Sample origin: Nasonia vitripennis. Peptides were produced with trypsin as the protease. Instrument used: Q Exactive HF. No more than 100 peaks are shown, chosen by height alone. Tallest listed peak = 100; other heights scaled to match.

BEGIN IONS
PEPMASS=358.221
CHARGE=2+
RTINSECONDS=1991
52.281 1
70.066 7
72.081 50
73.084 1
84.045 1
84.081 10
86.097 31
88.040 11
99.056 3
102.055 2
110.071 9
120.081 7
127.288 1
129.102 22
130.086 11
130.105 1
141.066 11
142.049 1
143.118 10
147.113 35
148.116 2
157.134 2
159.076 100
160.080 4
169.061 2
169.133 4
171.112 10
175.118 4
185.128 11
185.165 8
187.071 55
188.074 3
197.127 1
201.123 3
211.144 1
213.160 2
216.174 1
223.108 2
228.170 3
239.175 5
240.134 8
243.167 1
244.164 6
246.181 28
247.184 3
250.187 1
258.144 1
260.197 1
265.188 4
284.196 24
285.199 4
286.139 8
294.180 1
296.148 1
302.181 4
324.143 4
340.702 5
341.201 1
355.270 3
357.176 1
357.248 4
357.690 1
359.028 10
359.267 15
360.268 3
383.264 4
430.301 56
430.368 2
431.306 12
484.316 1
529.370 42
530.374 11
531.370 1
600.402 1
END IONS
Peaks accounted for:
m/z 147.11: y1 +K
m/z 246.18: y2 +V
m/z 430.30: y4 +AL
m/z 529.37: y5 +V
m/z 265.19: y5(2+)
m/z 600.40: y6 +A
m/z 187.07: b2 +DA
m/z 286.14: b3 +V
m/z 129.10: y1-H2O
m/z 130.09: y1-NH3
m/z 228.17: y2-H2O
m/z 169.06: b2-H2O
m/z 88.04: a1
m/z 159.08: a2
m/z 258.14: a3
m/z 143.12: int. AV-CO
m/z 157.13: int. AL-CO
m/z 171.11: int. AV
m/z 185.13: int. AL
m/z 185.17: int. LV-CO
m/z 213.16: int. LV
m/z 284.20: int. VAL
m/z 383.26: int. VALV
m/z 72.08: immonium V
m/z 84.08: immonium K-NH3
m/z 86.10: immonium L/I
m/z 73.08: immonium V+i
m/z 130.11: y1-H2O+i
m/z 148.12: y1+i
m/z 160.08: a2+i
m/z 188.07: b2+i
m/z 247.18: y2+i
m/z 285.20: int. VAL+i
m/z 431.31: y4+i
m/z 530.37: y5+i
Proposed peptides:
1. DAVALVK	99%
Mods: none; Elemental formula: C32H58N8O10; Calculated mass: 714.4276 Da; Explained intensity: 81%; Bonds covered: 5 of 6; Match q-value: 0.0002; From protein: Xaa-Pro aminopeptidase ApepP (100115136, A0A7M7G1Z4); Neutral mass: 714.427 Da; Stretches of unproven order: A4-L5